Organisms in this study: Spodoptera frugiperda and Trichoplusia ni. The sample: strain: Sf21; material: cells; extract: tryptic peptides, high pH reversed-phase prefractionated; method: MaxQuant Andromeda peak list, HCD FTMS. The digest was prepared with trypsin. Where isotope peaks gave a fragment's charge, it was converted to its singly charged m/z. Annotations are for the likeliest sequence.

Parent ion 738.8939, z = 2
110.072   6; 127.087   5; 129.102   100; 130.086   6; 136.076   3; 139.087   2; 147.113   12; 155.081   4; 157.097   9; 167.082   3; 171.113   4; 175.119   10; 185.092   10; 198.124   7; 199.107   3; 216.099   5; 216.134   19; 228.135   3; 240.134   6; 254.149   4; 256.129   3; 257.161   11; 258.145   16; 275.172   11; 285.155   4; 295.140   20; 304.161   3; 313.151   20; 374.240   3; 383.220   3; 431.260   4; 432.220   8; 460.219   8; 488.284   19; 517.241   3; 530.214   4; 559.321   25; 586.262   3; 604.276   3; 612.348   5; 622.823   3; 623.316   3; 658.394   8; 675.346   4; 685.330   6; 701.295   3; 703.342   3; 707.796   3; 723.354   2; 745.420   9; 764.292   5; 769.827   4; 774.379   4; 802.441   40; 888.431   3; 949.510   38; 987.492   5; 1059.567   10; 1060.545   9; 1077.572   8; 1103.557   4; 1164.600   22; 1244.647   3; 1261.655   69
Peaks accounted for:
  129.10 y1-H2O
  130.09 y1-NH3
  147.11 y1
  157.10 int GV
  167.08 int PS-H2O
  171.11 int VA
  185.09 int PS
  198.12 b2-H2O
  199.11 b2-NH3
  216.10 int SQ
  216.13 b2
  228.14 int VQ
  257.16 y2-H2O
  258.15 y2-NH3
  275.17 y2
  285.16 int GVQ
  295.14 int PSQ-H2O
  313.15 int PSQ
  374.24 y3
  431.26 y4
  460.22 int PSQF
  488.28 y5
  517.24 int PSQFG
  559.32 y6
  604.28 int PSQFGS
  622.82 y13-NH3(2+)
  658.39 y7
  675.35 b6
  745.42 y8
  802.44 y9
  949.51 y10
  1059.57 y11-H2O
  1060.55 y11-NH3
  1077.57 y11
  1103.56 b12
  1164.60 y12
  1261.66 y13
Proposed peptides:
1) SKPSQFGSVAGGVQK [confident]
Theoretical neutral mass: 1475.7732 Da | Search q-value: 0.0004 | Protein match: Disks large-associated protein 5 isoform X1 (LOC118272608, A0A9R0EMF0) | Neutral mass: 1475.773 Da